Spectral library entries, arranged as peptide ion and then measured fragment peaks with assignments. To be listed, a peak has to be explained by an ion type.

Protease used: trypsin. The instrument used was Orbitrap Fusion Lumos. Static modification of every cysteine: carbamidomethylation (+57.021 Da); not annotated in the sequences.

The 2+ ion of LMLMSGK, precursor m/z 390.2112
<peaks>
pico 104.05 intens. 10.1 immonium M
pico 129.10 intens. 21.5 y1-H2O
pico 130.09 intens. 8.7 y1-NH3
pico 147.11 intens. 17.7 y1
pico 186.12 intens. 7.7 y2-H2O
pico 187.11 intens. 2.0 y2-NH3
pico 191.08 intens. 2.2 int. MS-CO
pico 204.13 intens. 34.6 y2
pico 217.14 intens. 92.7 a2
pico 219.08 intens. 3.8 int. MS
pico 245.13 intens. 34.3 b2
pico 258.09 intens. 3.6 int. MSG-H2O
pico 273.15 intens. 6.5 y3-H2O
pico 276.10 intens. 2.1 int. MSG
pico 291.17 intens. 100.0 y3
pico 332.16 intens. 2.5 int. LMS
pico 376.17 intens. 3.1 int. MLM
pico 404.19 intens. 6.2 y4-H2O
pico 422.21 intens. 44.8 y4
pico 517.28 intens. 3.2 y5-H2O
pico 535.29 intens. 55.5 y5
pico 666.33 intens. 29.2 y6
</peaks>
Certainty: near certain